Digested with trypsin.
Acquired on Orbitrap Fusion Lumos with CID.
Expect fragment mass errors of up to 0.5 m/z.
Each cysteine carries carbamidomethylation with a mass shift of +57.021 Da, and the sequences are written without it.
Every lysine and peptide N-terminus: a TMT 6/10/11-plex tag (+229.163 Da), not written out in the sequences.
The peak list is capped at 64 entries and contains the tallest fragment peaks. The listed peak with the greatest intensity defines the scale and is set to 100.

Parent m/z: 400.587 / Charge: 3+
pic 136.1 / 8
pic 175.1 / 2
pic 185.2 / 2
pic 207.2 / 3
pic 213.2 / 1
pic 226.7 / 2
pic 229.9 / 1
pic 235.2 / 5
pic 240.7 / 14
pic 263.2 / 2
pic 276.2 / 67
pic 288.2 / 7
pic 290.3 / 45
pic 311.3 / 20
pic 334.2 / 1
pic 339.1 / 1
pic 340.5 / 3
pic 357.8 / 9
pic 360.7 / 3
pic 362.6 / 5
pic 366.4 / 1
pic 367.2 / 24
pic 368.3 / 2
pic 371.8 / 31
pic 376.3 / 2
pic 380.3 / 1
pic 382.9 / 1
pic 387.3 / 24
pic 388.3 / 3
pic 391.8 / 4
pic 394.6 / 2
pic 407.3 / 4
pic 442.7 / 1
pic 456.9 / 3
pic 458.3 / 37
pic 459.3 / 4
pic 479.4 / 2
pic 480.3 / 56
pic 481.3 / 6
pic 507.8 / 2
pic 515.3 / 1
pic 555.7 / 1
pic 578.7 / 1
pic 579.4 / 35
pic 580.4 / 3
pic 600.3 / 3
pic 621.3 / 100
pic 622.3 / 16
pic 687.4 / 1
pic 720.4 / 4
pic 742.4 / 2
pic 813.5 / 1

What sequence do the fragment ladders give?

A precursor at m/z 400.587 with charge 3+ means a neutral mass of 1198.739 Da.

Reading the y ions from the C-terminus, with water plus a proton (19.018) as the start:
y2 288.2: +269.2 = possibly L/I + R
y3 387.3: +99.1 = V
y4 458.3: +71.0 = A
y5 621.3: +163.0 = Y
y6 720.4: +99.1 = V
Gap between the last y ion and the whole peptide (MH+): 479.3 = possibly H + L/I, or S + Y, after taking off the terminal +229.16

Reading the b ions from the N-terminus, with a proton (1.007) as the start:
b1 367.2: +366.2 = H with the terminal +229.16
b2 480.3: +113.1 = L/I
b3 579.4: +99.1 = V
b4 742.4: +163.0 = Y
b5 813.5: +71.1 = A
Delta mass, final b ion to full peptide (MH+ minus water): 368.2 = a gap of unknown composition

From these steps alone: HLVYAV[gap 269.2]. L is written for L/I.

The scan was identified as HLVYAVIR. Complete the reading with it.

269.2 = IR (calculated 269.185)
The peptide's calculated mass is 1198.739 Da.

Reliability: 99%
Matched peaks:
136.1	imm Y
240.7	b2^2
288.2	y2
290.3	b3^2
311.3	y5^2
360.7	y6^2
367.2	b1
368.3	b1 iso1
371.8	b4^2
387.3	y3
388.3	y3 iso1
407.3	b5^2
456.9	b6^2
458.3	y4
459.3	y4 iso1
480.3	b2
481.3	b2 iso1
579.4	b3
580.4	b3 iso1
621.3	y5
622.3	y5 iso1
720.4	y6
742.4	b4
813.5	b5